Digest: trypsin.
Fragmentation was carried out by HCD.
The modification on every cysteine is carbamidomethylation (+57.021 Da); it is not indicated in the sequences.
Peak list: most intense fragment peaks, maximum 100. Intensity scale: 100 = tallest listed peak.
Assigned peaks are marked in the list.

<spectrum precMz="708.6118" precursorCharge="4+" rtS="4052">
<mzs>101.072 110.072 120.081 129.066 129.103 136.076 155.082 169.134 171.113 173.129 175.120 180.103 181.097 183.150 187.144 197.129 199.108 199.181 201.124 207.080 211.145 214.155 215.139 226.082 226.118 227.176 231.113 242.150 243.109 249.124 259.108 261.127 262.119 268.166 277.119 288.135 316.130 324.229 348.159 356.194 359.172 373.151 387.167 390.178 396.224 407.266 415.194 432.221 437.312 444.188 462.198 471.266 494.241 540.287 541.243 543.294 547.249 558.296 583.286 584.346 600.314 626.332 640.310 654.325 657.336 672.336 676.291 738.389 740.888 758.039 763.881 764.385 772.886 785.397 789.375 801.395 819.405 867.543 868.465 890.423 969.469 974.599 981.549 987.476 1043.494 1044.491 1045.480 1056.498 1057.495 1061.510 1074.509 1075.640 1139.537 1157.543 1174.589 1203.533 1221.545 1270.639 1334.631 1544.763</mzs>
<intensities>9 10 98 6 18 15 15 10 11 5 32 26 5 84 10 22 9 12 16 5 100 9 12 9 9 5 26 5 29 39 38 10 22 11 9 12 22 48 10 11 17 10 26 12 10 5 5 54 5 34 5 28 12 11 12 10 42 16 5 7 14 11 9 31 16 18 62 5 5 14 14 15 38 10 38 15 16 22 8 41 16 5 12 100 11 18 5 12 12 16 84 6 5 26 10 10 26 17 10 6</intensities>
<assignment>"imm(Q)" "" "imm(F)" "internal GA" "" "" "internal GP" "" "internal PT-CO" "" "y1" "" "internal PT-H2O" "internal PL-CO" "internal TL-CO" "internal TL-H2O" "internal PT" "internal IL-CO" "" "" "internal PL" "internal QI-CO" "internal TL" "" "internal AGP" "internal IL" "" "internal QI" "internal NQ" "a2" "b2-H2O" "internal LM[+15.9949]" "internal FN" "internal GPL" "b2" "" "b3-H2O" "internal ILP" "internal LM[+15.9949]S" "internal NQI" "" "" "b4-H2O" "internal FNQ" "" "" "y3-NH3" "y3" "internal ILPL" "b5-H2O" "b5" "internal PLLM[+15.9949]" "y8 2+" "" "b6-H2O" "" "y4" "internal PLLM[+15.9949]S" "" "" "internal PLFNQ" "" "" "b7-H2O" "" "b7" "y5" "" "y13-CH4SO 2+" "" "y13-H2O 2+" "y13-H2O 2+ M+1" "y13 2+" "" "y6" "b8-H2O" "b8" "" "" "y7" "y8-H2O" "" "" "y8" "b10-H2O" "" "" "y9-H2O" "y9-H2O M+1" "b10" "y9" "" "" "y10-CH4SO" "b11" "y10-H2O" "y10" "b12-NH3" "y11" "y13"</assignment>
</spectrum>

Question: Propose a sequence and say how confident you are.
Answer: EFGAGPLFNQILPLLM[+15.9949]SPTLEDQER (confidence 99%)

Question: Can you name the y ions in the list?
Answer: y1, y3, y4, y5, y6, y7, y8, y9, y10, y11 and y13.

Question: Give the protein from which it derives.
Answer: Splicing factor 3B subunit 1 (SF3B1, O75533, Homo sapiens), residues 525 to 549 (shared; other genes: 1).